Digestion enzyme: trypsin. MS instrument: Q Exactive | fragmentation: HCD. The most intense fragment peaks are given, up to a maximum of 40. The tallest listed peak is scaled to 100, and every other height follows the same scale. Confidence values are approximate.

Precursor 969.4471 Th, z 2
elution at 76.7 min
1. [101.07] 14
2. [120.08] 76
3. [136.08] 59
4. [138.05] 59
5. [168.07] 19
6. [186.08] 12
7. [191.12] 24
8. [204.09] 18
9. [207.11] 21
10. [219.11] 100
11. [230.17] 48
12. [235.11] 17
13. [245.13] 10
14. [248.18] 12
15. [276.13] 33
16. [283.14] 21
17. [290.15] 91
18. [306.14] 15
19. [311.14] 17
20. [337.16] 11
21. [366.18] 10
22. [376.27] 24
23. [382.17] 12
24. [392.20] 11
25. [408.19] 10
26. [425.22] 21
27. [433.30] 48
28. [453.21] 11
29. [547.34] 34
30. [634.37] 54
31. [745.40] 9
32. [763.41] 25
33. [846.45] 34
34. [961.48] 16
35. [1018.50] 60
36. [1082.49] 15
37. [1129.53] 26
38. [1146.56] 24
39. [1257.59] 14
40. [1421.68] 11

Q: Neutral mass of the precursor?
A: With 1.00728 as the proton mass, (m/z − 1.00728) × 2 = 1936.880 Da.

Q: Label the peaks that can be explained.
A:
101.07 immonium Q
120.08 immonium F
136.08 immonium Y
191.12 a2+
207.11 int AY-CO
219.11 b2+
230.17 cleaved tag
235.11 int AY
276.13 int FQ
283.14 int YF-CO
290.15 b3+
306.14 int AAY
311.14 int YF
376.27 y1+
382.17 int AYF
425.22 a4+
433.30 y2+
453.21 b4+
547.34 y3+
634.37 y4+
745.40 y5-H2O+
763.41 y5+
846.45 y6-CH4SO+
961.48 y7-CH4SO+
1018.50 y8-CH4SO+
1082.49 y8+
1146.56 y9-CH4SO+
1421.68 y11-CH4SO+

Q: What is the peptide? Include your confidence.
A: FAAYFQQGDM(ox)ESNGK(tmt) (confidence 99%)

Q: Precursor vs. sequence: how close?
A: Theoretical m/z 969.4487; mass error -1.6 ppm.